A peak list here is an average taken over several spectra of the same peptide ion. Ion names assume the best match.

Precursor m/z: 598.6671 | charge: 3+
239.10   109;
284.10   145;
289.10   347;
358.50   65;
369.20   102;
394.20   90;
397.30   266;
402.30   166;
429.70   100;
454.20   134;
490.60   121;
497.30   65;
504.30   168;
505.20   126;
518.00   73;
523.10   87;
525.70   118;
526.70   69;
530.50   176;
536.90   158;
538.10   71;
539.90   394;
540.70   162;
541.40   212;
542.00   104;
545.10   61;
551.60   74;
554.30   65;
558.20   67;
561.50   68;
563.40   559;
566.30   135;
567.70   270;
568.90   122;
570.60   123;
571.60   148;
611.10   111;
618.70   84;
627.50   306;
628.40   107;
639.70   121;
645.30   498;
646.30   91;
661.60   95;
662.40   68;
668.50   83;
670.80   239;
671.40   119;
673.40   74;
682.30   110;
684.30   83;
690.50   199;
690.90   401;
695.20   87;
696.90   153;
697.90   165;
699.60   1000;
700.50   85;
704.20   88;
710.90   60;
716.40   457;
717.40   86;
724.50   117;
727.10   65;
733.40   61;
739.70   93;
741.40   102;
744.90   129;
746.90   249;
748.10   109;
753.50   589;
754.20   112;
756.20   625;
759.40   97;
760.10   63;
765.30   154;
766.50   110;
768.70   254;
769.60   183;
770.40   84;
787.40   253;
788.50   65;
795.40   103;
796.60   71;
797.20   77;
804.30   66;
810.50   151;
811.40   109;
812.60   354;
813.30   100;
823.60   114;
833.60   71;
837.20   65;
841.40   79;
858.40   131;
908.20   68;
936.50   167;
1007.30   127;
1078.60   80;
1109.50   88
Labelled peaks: 289.10 = y2 +NR | 402.30 = y3 +L | 645.30 = y5 +DQ | 716.40 = y6 +A | 787.40 = y7 +A | 858.40 = y8 +A | 627.50 = y13++ | 670.80 = y14++ +S | 699.60 = y15++ +G | 756.20 = y16++ +I | 812.60 = y17++ +I | 397.30 = b4 | 541.40 = b6 +GS | 936.50 = b11 | 504.30 = b12++ +A | 1078.60 = b13 +A | 539.90 = b13++ | 696.90 = b16++ +ADQ | 753.50 = b17++ +L | 810.50 = b18++ +N | 841.40 = y8-NH3 | 646.30 = y5 isotope | 717.40 = y6 isotope | 788.50 = y7 isotope
ID: VAIIGSGPAGLAAADQLNR
Confidence: 0.99
Modifications: none | Chemical formula: C77H132N24O25 | Bond coverage: 12 of 18 | Protein match: Glutamate synthase [NADH] (glt1, Q9C102) | Residues: 1758-1776 | Species: Schizosaccharomyces pombe

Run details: The sample is from Schizosaccharomyces pombe. Tandem mass spectra were obtained by CID. MS2 resolution: low (0.5 m/z tolerance).